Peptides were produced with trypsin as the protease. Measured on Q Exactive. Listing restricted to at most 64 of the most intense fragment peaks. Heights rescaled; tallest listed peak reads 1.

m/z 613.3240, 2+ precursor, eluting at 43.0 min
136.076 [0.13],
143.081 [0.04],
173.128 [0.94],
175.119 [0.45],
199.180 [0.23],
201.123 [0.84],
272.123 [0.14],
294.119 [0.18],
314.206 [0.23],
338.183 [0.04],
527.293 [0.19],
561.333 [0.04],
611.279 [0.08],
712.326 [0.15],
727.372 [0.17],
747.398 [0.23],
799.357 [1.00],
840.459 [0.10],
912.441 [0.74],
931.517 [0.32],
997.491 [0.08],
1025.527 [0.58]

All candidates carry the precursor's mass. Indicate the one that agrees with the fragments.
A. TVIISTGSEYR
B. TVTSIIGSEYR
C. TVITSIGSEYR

Answer: A, TVIISTGSEYR. Matching b and y ions: 9 for A, 5 for B and 7 for C.

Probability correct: 99%
Marked peaks: {"y1+": 175.119, "y2+": 338.183, "y5+": 611.279, "y6+": 712.326, "y7+": 799.357, "y8+": 912.441, "y9+": 1025.527, "b2+": 201.123, "b3+": 314.206, "a2+": 173.128, "immonium Y": 136.076}